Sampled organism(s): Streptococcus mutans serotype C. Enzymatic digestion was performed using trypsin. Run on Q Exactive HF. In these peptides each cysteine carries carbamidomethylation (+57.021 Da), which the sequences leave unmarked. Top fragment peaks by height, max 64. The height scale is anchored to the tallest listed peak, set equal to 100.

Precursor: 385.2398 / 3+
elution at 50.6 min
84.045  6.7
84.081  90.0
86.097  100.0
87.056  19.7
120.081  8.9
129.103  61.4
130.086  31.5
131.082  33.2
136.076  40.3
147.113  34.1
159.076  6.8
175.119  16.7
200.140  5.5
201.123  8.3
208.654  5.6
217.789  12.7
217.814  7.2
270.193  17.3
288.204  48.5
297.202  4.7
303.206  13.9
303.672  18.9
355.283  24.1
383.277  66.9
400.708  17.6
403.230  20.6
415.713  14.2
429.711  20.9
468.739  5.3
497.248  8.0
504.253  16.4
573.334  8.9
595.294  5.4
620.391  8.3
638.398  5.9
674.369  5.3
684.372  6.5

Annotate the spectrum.
ion	m/z
y1	175.119
y2	288.204
y3	403.230
y5	573.334
b2	270.193
b3	383.277
b6	638.398
b6-H2O	620.391
a3	355.283
imm(L/I)	86.097

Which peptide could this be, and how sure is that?
1) RIIPTGIDLR (prob. 99%)

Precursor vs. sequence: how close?
That is an error of -0.3 ppm, since the calculated m/z is 385.2399.